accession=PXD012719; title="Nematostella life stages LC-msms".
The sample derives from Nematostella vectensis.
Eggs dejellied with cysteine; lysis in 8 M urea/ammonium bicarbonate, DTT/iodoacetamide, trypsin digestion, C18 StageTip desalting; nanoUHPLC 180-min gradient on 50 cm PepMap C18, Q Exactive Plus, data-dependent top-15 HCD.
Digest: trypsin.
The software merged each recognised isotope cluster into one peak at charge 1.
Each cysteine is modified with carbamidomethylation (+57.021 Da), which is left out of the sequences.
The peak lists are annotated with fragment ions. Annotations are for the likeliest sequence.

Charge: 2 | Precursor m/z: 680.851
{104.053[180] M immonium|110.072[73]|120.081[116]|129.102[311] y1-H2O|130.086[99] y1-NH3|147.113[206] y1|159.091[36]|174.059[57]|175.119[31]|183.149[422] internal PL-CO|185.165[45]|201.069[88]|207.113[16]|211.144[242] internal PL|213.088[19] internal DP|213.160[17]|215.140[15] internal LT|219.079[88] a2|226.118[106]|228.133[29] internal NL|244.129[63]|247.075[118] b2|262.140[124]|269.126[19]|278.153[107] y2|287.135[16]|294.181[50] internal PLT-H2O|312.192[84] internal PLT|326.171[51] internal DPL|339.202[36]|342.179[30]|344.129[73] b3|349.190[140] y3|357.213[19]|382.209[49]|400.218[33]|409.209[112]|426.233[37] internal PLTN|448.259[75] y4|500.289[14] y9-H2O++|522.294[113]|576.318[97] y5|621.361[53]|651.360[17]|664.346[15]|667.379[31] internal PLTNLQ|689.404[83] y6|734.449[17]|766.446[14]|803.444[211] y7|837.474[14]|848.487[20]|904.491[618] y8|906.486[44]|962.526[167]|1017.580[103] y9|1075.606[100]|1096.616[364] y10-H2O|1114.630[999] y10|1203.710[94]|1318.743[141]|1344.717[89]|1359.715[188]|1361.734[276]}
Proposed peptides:
- MDPLTNLQVAMK [99%]
Formula: C58H101N15O18S2
Calculated mass: 1359.6890 Da
Share of listed intensity explained: 67%
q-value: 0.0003
Precursor neutral mass: 1359.687 Da
Order taken from the database: M1-D2